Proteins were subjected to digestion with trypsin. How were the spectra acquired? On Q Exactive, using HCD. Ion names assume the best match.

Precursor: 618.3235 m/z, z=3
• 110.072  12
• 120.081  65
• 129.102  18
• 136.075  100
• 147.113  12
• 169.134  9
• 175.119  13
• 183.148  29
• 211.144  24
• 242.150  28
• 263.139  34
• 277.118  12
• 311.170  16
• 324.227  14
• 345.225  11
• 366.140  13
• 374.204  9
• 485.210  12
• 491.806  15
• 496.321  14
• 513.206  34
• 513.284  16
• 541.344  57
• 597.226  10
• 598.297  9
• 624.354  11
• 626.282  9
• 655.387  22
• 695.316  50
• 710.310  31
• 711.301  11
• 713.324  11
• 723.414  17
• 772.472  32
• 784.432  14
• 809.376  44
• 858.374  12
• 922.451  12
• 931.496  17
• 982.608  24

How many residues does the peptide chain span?
16 residues long.

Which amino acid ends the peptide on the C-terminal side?
Arginine, symbol R.

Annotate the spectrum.
110.072 -> immonium H, 120.081 -> immonium F, 175.119 -> y1, 311.170 -> int. NPV, 345.225 -> y3, 541.344 -> y5, 597.226 -> b5, 655.387 -> y6, 710.310 -> b6, 784.432 -> y7, 809.376 -> b7, 922.451 -> b8, 931.496 -> y8

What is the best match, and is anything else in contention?
TDHQDLVIFENPVLGR [very strong, 99%]

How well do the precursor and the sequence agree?
From the calculated m/z, 618.3232, an error of +0.4 ppm follows.

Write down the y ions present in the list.
y1, y3, y5, y6, y7 and y8.

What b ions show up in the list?
b5, b6, b7 and b8.